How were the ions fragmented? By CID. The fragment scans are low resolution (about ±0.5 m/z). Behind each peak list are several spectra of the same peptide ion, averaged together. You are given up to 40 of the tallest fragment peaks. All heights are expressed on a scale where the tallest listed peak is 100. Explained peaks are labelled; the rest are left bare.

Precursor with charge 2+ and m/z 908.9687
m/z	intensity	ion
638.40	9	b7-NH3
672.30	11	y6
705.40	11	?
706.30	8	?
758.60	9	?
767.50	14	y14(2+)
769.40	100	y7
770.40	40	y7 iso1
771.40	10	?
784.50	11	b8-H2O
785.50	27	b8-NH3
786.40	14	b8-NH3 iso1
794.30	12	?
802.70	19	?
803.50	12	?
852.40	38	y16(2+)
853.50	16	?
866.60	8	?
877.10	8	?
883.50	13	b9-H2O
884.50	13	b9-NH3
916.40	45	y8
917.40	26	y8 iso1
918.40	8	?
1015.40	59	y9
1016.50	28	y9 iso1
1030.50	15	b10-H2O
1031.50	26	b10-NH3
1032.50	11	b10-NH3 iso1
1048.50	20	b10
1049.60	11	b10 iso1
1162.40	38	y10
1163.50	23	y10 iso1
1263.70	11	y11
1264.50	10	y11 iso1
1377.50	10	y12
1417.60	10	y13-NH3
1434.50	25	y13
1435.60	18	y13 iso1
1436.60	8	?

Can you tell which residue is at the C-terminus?
Lysine [K].

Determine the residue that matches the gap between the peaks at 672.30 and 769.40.
The gap amounts to 97.10; the matching residue is proline (P) at residue mass 97.05.

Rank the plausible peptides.
1) LVAVGNTFVFPM[Oxidation]AGYSK - almost certain

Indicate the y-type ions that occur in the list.
y6, y7, y8, y9, y10, y11, y12, y13, y14 and y16.

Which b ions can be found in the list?
b10.

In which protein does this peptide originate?
Lipoprotein 28 (nlpA, P04846), residues 104 to 120.